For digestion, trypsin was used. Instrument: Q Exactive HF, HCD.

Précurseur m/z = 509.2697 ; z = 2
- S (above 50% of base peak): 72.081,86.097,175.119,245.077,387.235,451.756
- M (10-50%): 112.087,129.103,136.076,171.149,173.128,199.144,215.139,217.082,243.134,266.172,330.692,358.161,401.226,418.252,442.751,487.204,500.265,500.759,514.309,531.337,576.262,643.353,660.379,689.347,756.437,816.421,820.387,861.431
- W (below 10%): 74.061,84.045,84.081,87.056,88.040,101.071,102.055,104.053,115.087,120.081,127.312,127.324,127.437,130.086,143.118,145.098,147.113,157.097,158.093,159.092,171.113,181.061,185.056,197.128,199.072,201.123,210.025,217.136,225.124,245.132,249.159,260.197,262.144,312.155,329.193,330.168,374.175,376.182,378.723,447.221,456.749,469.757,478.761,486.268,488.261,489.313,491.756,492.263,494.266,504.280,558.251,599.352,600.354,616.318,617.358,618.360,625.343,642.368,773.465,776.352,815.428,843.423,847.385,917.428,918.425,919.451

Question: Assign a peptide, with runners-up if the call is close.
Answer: DEIEISRR
Match probability: 99%

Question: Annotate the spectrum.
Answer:
y_7²⁺	451.756
y_6²⁺	387.235
immonium L/I	86.097
b_2	245.077
y_1	175.119
y_5-NH3	643.353
a_2	217.082
parent-NH3²⁺	500.759
y_4²⁺	266.172
y_4-NH3	514.309
y_7-H2O²⁺	442.751
parent-H2O²⁺	500.265
y_3-NH3	401.226
internal IS-CO	173.128
y_5	660.379
b_3	358.161
immonium R-NH3	112.087
y_4	531.337
internal EI	243.134
y_6-NH3	756.437
y_5²⁺	330.692
b_4	487.204
internal EI-CO	215.139
y_3	418.252
b_7	843.423
immonium E	102.055
y_6-NH3²⁺	378.723
internal EISR	486.268
y_6	773.465
immonium E-H2O	84.045
a_1	88.040
internal IS	201.123
a_3	330.168
y_5-H2O	642.368
y_1-NH3	158.093
a_7	815.428
internal EI-H2O	225.124

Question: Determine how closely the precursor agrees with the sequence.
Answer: -0.2 ppm, based on a calculated m/z of 509.2698.